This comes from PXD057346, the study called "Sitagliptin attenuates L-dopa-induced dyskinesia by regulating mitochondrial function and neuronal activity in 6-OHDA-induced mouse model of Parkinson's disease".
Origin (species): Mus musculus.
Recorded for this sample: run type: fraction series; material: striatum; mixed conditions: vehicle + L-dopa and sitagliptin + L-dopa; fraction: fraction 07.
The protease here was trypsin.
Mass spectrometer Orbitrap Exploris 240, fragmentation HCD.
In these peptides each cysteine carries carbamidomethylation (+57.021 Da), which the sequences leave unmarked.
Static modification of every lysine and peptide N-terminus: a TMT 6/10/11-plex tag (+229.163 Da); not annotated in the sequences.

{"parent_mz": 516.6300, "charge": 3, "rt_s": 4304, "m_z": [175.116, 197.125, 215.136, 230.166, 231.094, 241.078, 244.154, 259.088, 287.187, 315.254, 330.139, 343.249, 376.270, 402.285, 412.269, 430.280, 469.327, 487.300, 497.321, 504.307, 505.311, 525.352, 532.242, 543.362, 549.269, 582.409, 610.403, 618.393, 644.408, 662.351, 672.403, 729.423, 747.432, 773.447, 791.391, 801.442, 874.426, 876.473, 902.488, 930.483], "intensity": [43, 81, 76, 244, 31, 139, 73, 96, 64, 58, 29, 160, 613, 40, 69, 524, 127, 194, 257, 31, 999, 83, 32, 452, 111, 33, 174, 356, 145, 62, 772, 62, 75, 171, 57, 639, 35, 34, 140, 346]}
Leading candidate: LSIEEELEK, near certain, 99%
Mods: only the fixed ones
Chemical formula: C63[13C]8H120N12[15N]2O23
Source protein: BTB/POZ domain-containing protein KCTD16 (Kctd16, Q5DTY9)
Location: 388-396
Order not shown by the fragments: none
Annotation: 376.270 = y1 | 505.311 = y2 | 618.393 = y3 | 747.432 = y4 | 876.473 = y5 | 343.249 = b1 | 430.280 = b2 | 543.362 = b3 | 672.403 = b4 | 801.442 = b5 | 930.483 = b6 | 487.300 = y2-H2O | 244.154 = y2-H2O^2+ | 729.423 = y4-H2O | 412.269 = b2-H2O | 525.352 = b3-H2O | 315.254 = a1 | 402.285 = a2 | 644.408 = a4 | 773.447 = a5 | 902.488 = a6 | 231.094 = internal-EE-CO | 241.078 = internal-EE-H2O | 259.088 = internal-EE | 230.166 = intact tag